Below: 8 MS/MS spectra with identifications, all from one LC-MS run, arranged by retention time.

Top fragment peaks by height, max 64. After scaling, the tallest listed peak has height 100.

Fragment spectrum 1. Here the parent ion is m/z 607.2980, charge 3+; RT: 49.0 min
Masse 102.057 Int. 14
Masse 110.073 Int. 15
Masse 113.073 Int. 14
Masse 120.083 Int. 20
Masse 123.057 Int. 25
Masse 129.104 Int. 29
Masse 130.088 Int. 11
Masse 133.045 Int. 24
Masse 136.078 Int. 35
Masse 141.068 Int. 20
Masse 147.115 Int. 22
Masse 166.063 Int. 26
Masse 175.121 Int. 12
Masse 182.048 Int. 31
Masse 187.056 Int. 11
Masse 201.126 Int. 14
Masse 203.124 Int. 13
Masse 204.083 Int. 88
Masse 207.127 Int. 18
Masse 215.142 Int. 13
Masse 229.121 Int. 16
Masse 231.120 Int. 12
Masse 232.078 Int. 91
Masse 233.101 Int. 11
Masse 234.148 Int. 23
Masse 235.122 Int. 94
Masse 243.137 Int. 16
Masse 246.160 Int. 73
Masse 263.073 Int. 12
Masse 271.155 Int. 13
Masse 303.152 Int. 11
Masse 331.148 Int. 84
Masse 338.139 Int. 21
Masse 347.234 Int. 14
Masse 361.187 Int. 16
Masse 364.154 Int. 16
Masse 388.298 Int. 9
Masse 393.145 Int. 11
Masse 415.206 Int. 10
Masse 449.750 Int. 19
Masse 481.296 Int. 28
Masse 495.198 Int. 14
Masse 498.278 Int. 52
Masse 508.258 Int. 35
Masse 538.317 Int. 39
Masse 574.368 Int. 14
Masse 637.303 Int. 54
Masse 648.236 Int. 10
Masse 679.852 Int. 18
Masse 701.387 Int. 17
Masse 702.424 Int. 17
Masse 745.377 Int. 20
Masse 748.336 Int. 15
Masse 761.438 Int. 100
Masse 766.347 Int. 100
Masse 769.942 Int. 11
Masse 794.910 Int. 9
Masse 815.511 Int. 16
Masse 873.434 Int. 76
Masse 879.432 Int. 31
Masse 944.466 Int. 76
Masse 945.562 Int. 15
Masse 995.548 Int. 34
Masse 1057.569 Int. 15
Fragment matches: y_1 at 147.115, y_2 at 234.148, y_3 at 347.234, y_7 at 761.438, y_8++ at 449.750, y_9 at 995.548, y_9++ at 498.278, y_12++ at 679.852, y_13++ at 745.377, y_14++ at 794.910, b_2 at 232.078, b_3 at 331.148, y_1-H2O at 129.104, y_1-NH3 at 130.088, y_4-NH3++ at 215.142, a_1 at 133.045, a_2 at 204.083, a_3 at 303.152, TFD internal at 364.154, PSMV internal at 415.206, MTFD internal at 495.198, H immonium at 110.073, F immonium at 120.083
Suggested sequence: C[+57.0215]AVMTFDPHPSMVLSK - 99%
Bonds covered: 9 of 15 | Residues the ladder does not order: C1-A2, T5-D7, P10-V13
Apparently also in the isolation window: DM[+15.9949]QEQLIELQADLKK [z=3] - b_2 at 263.073, y_3 at 388.298, y_5 at 574.368, b_5 at 648.236, y_6 at 702.424, y_7 at 815.511

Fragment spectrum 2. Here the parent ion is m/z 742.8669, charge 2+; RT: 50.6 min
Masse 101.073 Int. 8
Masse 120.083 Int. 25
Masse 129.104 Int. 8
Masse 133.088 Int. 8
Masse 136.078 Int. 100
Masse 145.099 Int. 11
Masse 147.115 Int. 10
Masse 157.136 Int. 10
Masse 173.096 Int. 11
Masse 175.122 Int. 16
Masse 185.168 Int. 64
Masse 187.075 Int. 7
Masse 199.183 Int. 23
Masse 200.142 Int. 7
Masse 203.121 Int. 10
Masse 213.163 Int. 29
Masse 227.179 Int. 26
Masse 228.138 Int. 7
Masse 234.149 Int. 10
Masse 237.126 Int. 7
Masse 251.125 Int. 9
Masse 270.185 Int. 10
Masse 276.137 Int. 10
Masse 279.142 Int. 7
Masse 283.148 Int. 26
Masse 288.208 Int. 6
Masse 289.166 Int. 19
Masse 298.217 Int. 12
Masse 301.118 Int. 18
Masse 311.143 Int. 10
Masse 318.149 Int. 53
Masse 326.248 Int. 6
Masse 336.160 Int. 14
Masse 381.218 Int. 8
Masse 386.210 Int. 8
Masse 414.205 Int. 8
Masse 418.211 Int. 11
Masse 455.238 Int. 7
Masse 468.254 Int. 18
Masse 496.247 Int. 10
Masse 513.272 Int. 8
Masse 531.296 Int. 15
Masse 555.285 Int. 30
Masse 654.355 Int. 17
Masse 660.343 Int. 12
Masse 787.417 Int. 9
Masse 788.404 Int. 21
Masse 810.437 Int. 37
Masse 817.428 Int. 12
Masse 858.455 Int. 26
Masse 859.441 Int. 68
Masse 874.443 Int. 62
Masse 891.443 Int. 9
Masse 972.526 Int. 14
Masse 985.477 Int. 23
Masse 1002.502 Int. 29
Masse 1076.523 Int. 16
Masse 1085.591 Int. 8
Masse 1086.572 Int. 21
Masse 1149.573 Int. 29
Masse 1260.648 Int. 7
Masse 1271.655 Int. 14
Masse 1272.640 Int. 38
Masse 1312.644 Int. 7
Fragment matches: y_1 at 147.115, y_2 at 234.149, y_3 at 381.218, y_4 at 468.254, y_5 at 555.285, y_6 at 654.355, y_7 at 817.428, y_8 at 874.443, y_9 at 1002.502, y_10 at 1149.573, y_11 at 1312.644, b_2 at 173.096, b_3 at 336.160, y_1-H2O at 129.104, y_9-NH3 at 985.477, b_3-H2O at 318.149, a_2 at 145.099, Q immonium at 101.073, F immonium at 120.083, Y immonium at 136.078
Suggested sequence: ATYFQGYVSSFSK - 99%
Bonds covered: 11 of 12 | Residues the ladder does not order: A1-T2
Apparently also in the isolation window: LVGENIAQQLENR [z=2] - y_1 at 175.122, b_2 at 213.163, b_3 at 270.185, y_2 at 289.166, y_3 at 418.211, b_5 at 513.272, y_4 at 531.296, y_6 at 787.417, y_7 at 858.455, y_9 at 1085.591, y_11 at 1271.655

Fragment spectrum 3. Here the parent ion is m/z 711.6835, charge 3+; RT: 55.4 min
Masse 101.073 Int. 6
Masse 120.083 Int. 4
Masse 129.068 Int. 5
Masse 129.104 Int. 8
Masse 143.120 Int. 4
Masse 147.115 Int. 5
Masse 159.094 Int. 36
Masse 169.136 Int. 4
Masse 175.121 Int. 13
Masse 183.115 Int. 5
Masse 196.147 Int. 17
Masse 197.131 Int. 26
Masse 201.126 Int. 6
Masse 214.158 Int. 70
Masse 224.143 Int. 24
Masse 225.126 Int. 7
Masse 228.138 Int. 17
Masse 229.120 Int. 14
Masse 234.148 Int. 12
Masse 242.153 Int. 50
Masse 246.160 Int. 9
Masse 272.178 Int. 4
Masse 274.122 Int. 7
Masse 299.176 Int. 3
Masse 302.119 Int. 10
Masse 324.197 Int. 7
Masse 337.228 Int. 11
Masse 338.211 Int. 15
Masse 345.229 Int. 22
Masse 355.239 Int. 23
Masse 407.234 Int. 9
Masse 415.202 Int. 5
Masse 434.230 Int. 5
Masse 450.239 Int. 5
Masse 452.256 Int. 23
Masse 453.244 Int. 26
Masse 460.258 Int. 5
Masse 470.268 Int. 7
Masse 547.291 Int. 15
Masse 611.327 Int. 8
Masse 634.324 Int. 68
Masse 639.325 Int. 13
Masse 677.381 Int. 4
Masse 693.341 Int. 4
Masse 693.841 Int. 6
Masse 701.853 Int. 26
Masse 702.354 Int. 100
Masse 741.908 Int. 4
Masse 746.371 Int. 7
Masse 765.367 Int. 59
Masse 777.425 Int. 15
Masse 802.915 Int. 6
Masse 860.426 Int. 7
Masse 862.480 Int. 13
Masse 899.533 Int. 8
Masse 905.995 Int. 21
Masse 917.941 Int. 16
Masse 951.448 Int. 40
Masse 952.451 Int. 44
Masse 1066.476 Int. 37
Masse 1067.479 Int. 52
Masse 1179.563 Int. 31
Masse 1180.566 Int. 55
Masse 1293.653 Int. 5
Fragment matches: y_1 at 147.115, y_2 at 234.148, y_4 at 434.230, y_12++ at 746.371, y_13++ at 802.915, y_14++ at 860.426, y_15++ at 917.941, b_3 at 228.138, b_4 at 299.176, y_1-H2O at 129.104, F immonium at 120.083
Suggested sequence: GGLADDLFTDRYEFVAESK - 90%
Bonds covered: 8 of 18 | Residues the ladder does not order: G1-L3, F8-V15, A16-E17
Apparently also in the isolation window: QLLDWMSSDVAR [z=2] - y_1 at 175.121, b_2 at 242.153, y_2 at 246.160, y_3 at 345.229, b_3 at 355.239, y_4 at 460.258, b_4 at 470.268, y_5 at 547.291, y_6 at 634.324, y_7 at 765.367, y_8 at 951.448, y_9 at 1066.476, y_10 at 1179.563

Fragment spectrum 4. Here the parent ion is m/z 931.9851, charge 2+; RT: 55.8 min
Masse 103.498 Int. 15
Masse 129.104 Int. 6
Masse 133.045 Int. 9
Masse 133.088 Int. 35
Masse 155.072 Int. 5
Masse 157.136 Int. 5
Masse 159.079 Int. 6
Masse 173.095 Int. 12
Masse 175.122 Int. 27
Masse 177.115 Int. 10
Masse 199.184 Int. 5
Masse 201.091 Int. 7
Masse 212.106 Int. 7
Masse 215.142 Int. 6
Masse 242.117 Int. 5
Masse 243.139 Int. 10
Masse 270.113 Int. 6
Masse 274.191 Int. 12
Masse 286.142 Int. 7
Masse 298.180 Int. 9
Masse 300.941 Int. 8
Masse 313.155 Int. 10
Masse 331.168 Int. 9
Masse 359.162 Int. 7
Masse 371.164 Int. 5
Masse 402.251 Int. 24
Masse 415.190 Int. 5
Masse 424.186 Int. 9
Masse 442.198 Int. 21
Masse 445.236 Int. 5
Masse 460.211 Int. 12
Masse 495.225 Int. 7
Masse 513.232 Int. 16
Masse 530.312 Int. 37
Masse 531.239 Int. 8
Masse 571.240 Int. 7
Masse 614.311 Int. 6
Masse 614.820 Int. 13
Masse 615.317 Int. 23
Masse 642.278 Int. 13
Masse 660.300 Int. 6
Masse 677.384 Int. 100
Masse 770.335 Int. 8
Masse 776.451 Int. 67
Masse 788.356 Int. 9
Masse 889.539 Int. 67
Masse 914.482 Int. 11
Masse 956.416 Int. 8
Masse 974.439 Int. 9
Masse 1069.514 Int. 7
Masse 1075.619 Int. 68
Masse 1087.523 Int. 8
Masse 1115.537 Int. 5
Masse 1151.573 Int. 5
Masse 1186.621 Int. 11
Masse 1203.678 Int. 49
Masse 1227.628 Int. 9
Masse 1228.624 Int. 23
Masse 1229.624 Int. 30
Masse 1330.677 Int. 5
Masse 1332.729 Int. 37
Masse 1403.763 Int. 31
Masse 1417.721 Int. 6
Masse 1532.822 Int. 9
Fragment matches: y_1 at 175.122, y_2 at 274.191, y_3 at 402.251, y_4 at 530.312, y_5 at 677.384, y_6 at 776.451, y_7 at 889.539, y_8 at 1075.619, y_9 at 1203.678, y_10 at 1332.729, y_11 at 1403.763, y_12 at 1532.822, b_2 at 173.095, b_4 at 331.168, b_5 at 460.211, b_7 at 660.300, b_8 at 788.356, b_9 at 974.439, b_10 at 1087.523, b_3-H2O at 212.106, b_4-H2O at 313.155, b_5-H2O at 442.198, b_6-H2O at 513.232, b_7-H2O at 642.278, b_8-H2O at 770.335, b_9-H2O at 956.416, b_10-H2O at 1069.514, TG internal at 159.079, EA internal at 201.091, GTEA internal at 359.162
Suggested sequence: ATGTEAEQWLVFQQVR - 99%
Bonds covered: 13 of 15 | Residues the ladder does not order: A1-T2, G3-T4

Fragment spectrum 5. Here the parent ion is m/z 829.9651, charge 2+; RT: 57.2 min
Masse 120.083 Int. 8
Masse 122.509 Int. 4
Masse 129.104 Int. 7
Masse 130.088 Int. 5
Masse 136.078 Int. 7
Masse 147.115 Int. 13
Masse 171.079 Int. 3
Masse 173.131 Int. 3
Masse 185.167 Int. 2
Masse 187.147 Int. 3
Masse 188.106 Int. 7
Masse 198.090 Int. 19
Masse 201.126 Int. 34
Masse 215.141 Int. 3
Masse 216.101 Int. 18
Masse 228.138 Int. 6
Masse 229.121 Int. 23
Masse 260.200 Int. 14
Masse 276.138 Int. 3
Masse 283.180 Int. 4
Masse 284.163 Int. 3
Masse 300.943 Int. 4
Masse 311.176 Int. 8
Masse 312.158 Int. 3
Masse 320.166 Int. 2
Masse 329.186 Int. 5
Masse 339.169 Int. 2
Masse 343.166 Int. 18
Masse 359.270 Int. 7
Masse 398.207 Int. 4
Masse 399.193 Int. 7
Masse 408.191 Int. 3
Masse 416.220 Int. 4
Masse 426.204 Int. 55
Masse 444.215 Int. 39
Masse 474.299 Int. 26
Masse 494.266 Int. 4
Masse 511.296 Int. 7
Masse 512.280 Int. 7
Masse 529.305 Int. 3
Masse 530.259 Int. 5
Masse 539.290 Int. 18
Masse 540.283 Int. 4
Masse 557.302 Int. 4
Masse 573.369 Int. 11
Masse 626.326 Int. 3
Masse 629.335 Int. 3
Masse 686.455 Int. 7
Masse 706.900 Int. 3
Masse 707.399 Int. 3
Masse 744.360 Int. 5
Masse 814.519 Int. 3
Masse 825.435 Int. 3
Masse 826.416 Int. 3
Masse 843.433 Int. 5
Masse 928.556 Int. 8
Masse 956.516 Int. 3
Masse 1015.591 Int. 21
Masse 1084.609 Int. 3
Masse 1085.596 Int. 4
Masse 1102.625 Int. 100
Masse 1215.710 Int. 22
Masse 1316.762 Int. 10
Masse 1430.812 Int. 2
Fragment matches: y_1 at 147.115, y_2 at 260.200, y_3 at 359.270, y_4 at 474.299, y_5 at 573.369, y_6 at 686.455, y_7 at 814.519, y_8 at 928.556, y_9 at 1015.591, y_10 at 1102.625, y_11 at 1215.710, y_12 at 1316.762, y_13 at 1430.812, b_2 at 229.121, b_3 at 343.166, b_4 at 444.215, b_5 at 557.302, y_1-H2O at 129.104, y_1-NH3 at 130.088, y_10-H2O at 1084.609, y_10-NH3 at 1085.596, y_13-H2O++ at 706.900, y_13-NH3++ at 707.399, b_4-H2O at 426.204, b_5-H2O at 539.290, b_6-H2O at 626.326, a_2 at 201.126, a_4 at 416.220, a_5 at 529.305, TI-CO internal at 187.147, NT-CO internal at 188.106, NT-H2O internal at 198.090, TI internal at 215.141, NT internal at 216.101, LN internal at 228.138, LNT-H2O internal at 311.176, LNT internal at 329.186
Suggested sequence: DLNTISSNQLVDVLK - 99%
Bonds covered: 13 of 14 | Residues the ladder does not order: D1-L2

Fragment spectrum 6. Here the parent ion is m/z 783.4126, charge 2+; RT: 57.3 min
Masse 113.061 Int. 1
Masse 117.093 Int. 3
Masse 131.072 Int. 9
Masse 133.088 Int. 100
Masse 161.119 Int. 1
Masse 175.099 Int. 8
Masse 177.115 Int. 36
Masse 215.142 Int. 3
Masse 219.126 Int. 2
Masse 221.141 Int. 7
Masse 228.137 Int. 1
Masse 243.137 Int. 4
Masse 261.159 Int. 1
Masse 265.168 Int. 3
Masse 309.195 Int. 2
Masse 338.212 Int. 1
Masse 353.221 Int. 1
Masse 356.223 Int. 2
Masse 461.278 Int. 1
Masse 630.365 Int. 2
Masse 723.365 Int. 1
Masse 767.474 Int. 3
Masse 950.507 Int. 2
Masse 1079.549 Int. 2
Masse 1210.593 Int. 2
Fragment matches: y_2 at 261.159, y_4 at 461.278, y_8 at 950.507, y_9 at 1079.549, y_10 at 1210.593, b_2 at 243.137, b_3 at 356.223, b_3-H2O at 338.212, a_2 at 215.142
Suggested sequence: ELLMENLDFTVNK - 90%
Bonds covered: 6 of 12 | Residues the ladder does not order: E1-L2, N6-F9, T10-V11, N12-K13

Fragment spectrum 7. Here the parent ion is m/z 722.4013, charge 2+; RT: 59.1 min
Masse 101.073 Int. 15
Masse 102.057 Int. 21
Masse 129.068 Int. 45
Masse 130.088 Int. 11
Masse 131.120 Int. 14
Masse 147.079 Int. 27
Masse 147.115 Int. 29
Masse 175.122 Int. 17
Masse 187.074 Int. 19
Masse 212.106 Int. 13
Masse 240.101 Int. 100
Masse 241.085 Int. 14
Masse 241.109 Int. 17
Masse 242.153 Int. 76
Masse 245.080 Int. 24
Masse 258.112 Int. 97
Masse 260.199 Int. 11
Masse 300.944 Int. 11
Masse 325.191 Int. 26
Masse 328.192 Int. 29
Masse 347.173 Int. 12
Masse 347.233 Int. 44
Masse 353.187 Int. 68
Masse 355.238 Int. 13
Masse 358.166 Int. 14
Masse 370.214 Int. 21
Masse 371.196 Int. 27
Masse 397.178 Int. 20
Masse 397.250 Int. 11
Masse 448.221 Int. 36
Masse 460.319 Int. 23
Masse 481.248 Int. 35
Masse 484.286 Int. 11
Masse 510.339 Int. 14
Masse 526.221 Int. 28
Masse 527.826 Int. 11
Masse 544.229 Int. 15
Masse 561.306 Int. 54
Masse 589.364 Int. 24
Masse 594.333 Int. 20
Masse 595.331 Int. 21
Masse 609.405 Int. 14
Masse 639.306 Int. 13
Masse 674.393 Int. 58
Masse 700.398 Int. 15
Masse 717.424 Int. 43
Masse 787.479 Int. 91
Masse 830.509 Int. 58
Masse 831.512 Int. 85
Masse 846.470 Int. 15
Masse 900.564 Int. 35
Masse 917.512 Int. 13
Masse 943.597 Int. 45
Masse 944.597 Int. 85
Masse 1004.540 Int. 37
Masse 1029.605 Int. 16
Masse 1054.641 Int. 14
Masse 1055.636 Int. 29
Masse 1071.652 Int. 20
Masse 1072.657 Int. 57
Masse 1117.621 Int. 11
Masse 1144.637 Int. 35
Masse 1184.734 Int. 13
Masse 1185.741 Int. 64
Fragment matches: y_1 at 175.122, y_3 at 347.173, y_4 at 448.221, y_5 at 561.306, y_6 at 674.393, y_7 at 787.479, y_8 at 900.564, y_9 at 1029.605, y_10 at 1144.637, b_2 at 187.074, b_5 at 544.229, b_4-H2O at 397.178, b_5-H2O at 526.221, b_6-H2O at 639.306, a_1 at 102.057, IDE internal at 358.166
Suggested sequence: EGIDEILIITGDR - 99%
Bonds covered: 10 of 12 | Residues the ladder does not order: E1-G2, G11-D12
Apparently also in the isolation window: EQLQLLQELSLK [z=2] - y_1 at 147.115, b_2 at 258.112, y_2 at 260.199, y_3 at 347.233, b_3 at 371.196, y_4 at 460.319, y_5 at 589.364, y_6 at 717.424, y_7 at 830.509, y_8 at 943.597, y_9 at 1071.652

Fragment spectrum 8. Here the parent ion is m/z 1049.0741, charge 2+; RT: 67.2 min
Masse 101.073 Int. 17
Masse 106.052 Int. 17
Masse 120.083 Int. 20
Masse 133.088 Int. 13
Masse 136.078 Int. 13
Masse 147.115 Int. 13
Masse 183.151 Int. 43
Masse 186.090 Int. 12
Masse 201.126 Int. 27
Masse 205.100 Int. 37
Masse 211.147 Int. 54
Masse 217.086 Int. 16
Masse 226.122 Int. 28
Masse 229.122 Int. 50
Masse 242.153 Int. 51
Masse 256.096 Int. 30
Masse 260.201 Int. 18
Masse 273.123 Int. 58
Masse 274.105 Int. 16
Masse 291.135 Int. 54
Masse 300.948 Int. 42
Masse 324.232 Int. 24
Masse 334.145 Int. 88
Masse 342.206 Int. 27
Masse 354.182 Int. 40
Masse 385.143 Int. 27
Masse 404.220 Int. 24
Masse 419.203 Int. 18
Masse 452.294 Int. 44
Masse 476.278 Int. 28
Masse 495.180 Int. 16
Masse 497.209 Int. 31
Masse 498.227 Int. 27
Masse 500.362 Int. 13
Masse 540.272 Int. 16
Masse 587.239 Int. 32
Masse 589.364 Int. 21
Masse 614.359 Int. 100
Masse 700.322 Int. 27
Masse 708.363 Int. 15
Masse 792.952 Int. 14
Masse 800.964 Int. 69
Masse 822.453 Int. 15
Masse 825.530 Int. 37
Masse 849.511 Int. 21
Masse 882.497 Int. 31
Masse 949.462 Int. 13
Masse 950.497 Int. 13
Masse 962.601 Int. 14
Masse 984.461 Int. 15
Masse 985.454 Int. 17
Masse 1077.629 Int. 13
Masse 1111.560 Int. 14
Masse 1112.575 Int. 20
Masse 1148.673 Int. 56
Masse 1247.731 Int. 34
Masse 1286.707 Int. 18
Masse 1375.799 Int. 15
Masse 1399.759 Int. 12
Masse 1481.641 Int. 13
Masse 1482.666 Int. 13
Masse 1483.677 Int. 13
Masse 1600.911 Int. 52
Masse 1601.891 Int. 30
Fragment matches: y_1 at 147.115, y_2 at 260.201, y_4 at 476.278, y_5 at 589.364, y_7 at 849.511, y_8 at 962.601, y_9 at 1077.629, y_10 at 1148.673, y_11 at 1247.731, y_12 at 1375.799, y_14 at 1600.911, y_14++ at 800.964, y_15++ at 882.497, b_2 at 205.100, b_3 at 334.145, b_4 at 497.209, b_8 at 949.462, PQQ internal at 354.182, Q immonium at 101.073, F immonium at 120.083, Y immonium at 136.078
Suggested sequence: FGEYPQQVADLFIISEIK - 90%
Bonds covered: 13 of 17 | Residues the ladder does not order: F1-G2, P5-Q6, F12-I13, S15-E16

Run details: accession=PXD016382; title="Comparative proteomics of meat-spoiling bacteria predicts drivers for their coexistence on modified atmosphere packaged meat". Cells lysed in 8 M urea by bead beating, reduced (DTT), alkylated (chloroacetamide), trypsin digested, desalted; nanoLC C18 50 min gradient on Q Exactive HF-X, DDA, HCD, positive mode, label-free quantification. Sample conditions: material: bacterial cells; medium: meat simulation medium; time: exponential growth phase. Digestion protease: trypsin. Instrument: Q Exactive HF-X, HCD.